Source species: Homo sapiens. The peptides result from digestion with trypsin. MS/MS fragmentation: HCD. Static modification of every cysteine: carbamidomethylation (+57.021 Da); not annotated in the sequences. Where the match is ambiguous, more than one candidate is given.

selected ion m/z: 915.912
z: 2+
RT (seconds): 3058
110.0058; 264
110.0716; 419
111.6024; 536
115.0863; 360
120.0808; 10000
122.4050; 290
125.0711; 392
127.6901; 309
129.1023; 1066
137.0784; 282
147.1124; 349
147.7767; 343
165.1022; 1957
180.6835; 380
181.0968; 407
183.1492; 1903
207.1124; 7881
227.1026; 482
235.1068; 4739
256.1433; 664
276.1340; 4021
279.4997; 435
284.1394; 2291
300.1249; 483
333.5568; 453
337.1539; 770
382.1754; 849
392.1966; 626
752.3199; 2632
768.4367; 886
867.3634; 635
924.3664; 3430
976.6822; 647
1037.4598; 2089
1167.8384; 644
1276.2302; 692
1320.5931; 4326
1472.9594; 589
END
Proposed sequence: SFFQPWLGDTGSDMNK isolated at M+1 (strong)
Formula: C82H116N20O26S; Bonds covered: 9 of 15; Protein: Centrosomal protein of 78 kDa (CEP78, Q5JTW2); Residues: 75-90; Protein's organism: Homo sapiens; Neutral mass: 1829.809 Da (M+1 peak); Stretches of unproven order: S1-F2, P5-W6, T10-D13, M14-N15
Labelled peaks: 120.08 = imm F, 207.11 = a(2)+, 235.11 = b(2)+, 1320.59 = y(12)+, 276.13 = internal-FQ, 924.37 = y(9)+, 752.32 = y(7)+, 284.14 = internal-PW, 1037.46 = y(10)+, 129.10 = y(1)-H2O+, 382.18 = b(3)+, 256.14 = internal-PW-CO, 867.36 = y(8)+, 392.20 = y(3)+, 147.11 = y(1)+